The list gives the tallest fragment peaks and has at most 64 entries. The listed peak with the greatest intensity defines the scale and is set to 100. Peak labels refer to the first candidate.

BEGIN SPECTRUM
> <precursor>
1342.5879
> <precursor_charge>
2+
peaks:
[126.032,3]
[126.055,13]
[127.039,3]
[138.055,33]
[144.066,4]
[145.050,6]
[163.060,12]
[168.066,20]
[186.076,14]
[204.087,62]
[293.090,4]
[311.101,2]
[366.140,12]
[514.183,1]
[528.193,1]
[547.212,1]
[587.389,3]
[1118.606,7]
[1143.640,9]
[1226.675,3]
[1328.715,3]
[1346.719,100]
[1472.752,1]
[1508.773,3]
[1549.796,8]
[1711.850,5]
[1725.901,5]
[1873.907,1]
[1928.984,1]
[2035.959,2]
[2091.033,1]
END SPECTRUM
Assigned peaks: -
Leading candidate: unidentified

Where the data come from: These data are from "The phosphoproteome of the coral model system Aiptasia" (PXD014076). Material from Exaiptasia diaphana was analysed. The sample: material: whole anemones; extract: TiO2 phosphopeptide enrichment after high pH fractionation. The digesting enzyme was trypsin. Where isotope peaks gave a fragment's charge, it was converted to its singly charged m/z.